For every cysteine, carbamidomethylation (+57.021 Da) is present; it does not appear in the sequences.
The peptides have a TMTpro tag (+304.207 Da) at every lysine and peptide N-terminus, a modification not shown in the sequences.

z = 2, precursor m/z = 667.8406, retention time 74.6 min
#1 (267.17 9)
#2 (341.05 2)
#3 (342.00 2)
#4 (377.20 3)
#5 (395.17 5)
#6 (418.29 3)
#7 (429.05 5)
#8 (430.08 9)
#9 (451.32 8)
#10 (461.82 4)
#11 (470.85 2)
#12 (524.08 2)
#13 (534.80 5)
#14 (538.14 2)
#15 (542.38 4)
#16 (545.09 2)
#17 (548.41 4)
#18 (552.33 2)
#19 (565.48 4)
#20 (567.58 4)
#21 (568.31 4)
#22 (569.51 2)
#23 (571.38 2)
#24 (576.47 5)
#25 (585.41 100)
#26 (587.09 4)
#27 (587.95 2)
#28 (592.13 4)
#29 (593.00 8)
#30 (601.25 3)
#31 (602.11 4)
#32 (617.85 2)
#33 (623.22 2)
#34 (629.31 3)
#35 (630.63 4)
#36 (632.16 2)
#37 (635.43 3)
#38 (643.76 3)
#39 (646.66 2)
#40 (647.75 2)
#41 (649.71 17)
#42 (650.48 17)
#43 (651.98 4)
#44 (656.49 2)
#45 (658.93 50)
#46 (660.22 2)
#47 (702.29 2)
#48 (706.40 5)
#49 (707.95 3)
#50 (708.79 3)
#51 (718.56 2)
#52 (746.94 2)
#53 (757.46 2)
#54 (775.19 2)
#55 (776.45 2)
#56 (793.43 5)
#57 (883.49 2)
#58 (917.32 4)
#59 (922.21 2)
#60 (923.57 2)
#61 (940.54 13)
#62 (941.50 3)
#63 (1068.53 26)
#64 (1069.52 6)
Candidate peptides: {"LCQSFQTF": 0.99}
PTMs: only the fixed ones; Elemental formula: C54[13C]7H92N12[15N]2O17S; Mass error: +0.4 ppm; Backbone bonds with an ion: 6 of 7; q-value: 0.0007; Protein match: Cytochrome b-c1 complex subunit 1, mitochondrial (UQCRC1, P31930); Position in protein: 337-344; Specificity: one end was not made by the enzyme
Marked peaks:
267.17 → y2
395.17 → y3
629.31 → y5
757.46 → y6
917.32 → y7
418.29 → b1
706.40 → b3
793.43 → b4
940.54 → b5
1068.53 → b6
377.20 → y3-18
776.45 → b4-17
923.57 → b5-17
658.93 → p-18^2
941.50 → b5 13C
1069.52 → b6 13C

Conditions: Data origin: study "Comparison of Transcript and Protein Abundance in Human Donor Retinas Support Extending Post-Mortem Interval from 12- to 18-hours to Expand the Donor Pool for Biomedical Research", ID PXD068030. The sample comes from Homo sapiens. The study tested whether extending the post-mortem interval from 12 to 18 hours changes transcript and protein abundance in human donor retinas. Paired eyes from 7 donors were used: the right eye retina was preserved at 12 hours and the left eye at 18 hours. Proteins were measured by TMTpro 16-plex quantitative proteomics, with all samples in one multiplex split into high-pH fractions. Sample details: material: retina (macular punch inferior to fovea); mixed in multiplex: post-mortem interval 12 h and 18 h, 7 donors; fraction: high pH fraction 24% acetonitrile. The digestion used trypsin. Note that the data were acquired on Orbitrap Eclipse with CID fragmentation. Fragment masses are of low resolution, good to about 0.5 m/z.